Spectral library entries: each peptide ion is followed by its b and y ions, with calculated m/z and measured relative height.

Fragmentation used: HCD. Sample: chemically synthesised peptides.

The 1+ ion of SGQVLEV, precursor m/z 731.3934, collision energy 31
145.061   7 = b2+; 247.129   4 = y2+; 273.119   100 = b3+; 360.213   4 = y3+; 372.188   56 = b4+; 459.281   1 = y4+;
485.272   17 = b5+; 614.314   6 = b6+

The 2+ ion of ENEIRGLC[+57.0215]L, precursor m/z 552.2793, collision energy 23
132.102   29 = y1+; 244.093   13 = b2+; 292.133   100 = y2+; 373.135   12 = b3+; 405.217   1 = y3+; 406.717   4 = b7++;
430.737   2 = y7++; 462.238   6 = y4+; 486.219   2 = b4+; 486.732   25 = b8++; 487.758   4 = y8++; 618.339   37 = y5+;
642.321   8 = b5+; 699.342   1 = b6+; 731.423   26 = y6+; 812.426   42 = b7+; 860.466   29 = y7+; 972.457   12 = b8+;
974.509   3 = y8+

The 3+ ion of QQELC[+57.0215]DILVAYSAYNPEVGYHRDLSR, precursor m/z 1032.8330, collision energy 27
175.119   6 = y1+; 257.124   15 = b2+; 375.235   9 = y3+; 386.167   10 = b3+; 499.251   8 = b4+; 502.257   5 = y8++;
551.791   10 = y9++; 664.839   15 = y11++; 721.860   5 = y12++; 774.309   3 = b6+; 803.392   6 = y13++; 838.911   12 = y14++;
882.427   21 = y15++; 887.393   3 = b7+; 963.958   40 = y16++; 999.477   100 = y17++; 1000.477   45 = b8+; 1049.011   70 = y18++;
1105.553   90 = y19++; 1162.095   31 = y20++; 1219.609   40 = y21++; 1299.624   69 = y22++; 1356.166   24 = y23++; 1420.678   37 = b12+